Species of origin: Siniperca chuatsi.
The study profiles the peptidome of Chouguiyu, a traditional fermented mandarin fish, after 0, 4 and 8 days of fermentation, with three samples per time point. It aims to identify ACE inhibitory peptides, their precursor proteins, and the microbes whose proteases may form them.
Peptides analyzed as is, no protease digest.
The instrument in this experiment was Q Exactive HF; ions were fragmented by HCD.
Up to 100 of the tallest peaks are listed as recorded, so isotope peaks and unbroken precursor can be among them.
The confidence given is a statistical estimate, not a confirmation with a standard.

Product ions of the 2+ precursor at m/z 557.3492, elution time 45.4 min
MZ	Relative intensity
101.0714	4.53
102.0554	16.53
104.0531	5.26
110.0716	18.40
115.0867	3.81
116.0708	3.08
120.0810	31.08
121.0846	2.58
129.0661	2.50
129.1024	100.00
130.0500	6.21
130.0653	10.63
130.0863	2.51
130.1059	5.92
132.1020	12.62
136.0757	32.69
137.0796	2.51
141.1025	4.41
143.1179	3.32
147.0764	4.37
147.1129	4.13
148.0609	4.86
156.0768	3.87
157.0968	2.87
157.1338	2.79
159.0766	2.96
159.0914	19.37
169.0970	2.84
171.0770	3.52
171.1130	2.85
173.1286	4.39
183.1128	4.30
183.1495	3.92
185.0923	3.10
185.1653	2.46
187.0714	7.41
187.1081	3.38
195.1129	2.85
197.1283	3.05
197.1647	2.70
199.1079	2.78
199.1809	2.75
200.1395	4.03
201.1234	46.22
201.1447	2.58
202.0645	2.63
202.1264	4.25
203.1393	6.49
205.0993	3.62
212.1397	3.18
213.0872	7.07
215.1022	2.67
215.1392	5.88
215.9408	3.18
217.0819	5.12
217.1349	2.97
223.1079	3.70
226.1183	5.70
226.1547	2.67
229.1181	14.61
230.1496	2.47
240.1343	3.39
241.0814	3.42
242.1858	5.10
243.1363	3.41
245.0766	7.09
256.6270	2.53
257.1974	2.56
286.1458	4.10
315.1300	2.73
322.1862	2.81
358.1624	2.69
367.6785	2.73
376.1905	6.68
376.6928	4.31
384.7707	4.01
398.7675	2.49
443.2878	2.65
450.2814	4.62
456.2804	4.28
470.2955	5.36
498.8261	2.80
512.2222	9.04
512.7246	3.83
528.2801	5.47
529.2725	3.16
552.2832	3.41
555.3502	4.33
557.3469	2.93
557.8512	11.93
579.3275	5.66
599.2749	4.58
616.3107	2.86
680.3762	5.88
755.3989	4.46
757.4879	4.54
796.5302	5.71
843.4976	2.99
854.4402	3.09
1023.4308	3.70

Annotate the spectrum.
  203.1393 y2 +LA
  757.4879 y7
  443.2878 y8 2+ +K
  229.1181 b2 +DL
  470.2955 b4 +KI
  796.5302 b7 +KVV
  398.7675 b7 2+
  456.2804 b8 2+ +D
  201.1234 a2
  557.3469 p 2+
  202.1264 a2 iso1

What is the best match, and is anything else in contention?
1. DLKIKVVDLA [99%]